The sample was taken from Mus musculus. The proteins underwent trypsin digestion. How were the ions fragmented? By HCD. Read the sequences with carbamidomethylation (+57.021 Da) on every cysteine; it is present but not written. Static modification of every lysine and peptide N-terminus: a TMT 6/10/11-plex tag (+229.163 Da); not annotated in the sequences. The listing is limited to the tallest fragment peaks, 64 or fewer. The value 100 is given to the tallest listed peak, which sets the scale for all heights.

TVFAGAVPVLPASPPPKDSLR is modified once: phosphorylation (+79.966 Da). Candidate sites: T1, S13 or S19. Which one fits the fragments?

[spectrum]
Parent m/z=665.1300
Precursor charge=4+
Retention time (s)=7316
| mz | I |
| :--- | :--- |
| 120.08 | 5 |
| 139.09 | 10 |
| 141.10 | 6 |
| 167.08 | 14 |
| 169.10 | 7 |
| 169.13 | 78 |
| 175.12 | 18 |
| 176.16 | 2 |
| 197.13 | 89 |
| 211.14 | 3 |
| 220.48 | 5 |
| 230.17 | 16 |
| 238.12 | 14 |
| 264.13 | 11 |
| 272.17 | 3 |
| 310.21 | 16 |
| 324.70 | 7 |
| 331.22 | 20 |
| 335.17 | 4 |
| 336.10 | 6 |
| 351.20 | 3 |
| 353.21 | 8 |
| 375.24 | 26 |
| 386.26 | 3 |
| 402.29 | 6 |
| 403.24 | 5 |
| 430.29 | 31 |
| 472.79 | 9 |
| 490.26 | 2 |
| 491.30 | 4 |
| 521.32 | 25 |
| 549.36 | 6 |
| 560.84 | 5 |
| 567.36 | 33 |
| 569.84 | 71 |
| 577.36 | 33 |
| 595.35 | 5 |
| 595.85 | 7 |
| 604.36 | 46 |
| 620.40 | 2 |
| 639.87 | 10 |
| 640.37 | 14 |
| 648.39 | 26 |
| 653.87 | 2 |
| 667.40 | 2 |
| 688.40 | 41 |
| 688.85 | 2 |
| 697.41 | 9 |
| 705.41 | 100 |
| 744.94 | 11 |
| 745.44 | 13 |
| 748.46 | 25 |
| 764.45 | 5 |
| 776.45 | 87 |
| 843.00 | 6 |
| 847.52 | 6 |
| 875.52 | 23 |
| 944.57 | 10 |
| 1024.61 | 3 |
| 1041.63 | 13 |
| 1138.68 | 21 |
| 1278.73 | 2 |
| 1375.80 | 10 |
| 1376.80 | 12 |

Site: S13. Peptide: TVFAGAVPVLPAS[+79.9663]PPPKDSLR. Putting the modification on S13 matches y3 at 375.24, y7++ at 521.32 and y8++ at 569.84; putting it on S19 does not. When tested against b3 at 577.36, b5 at 705.41 and b6 at 776.45, the placement at S13 holds and the placement at T1 does not.

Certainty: confident
Fragment matches: immonium F = 120.08; internal-PA-CO = 141.10; internal-PA = 169.10; internal-VP-CO = 169.13; y1 = 175.12; internal-VP = 197.13; internal-LP = 211.14; intact tag = 230.17; internal-PVL = 310.21; b1 = 331.22; internal-PAS[+79.9663] = 336.10; y3 = 375.24; a2 = 402.29; b2 = 430.29; y6++ = 472.79; y4 = 490.26; y7++ = 521.32; a3 = 549.36; y8-H2O++ = 560.84; y8++ = 569.84; b3 = 577.36; y9-H3PO4++ = 604.36; a4 = 620.40; y10-H3PO4++ = 639.87; y10-H3PO4++ isotope = 640.37; b4 = 648.39; internal-PPKD = 667.40; y11-H3PO4++ = 688.40; b5 = 705.41; y12-H3PO4++ = 744.94; y12-H3PO4++ isotope = 745.44; a6 = 748.46; internal-PPPKD = 764.45; b6 = 776.45; y14-H3PO4++ = 843.00; y5 = 847.52; b7 = 875.52; y6 = 944.57; y7-NH3 = 1024.61; y7 = 1041.63; y8 = 1138.68; y10-H3PO4 = 1278.73; y11-H3PO4 = 1375.80; y11-H3PO4 isotope = 1376.80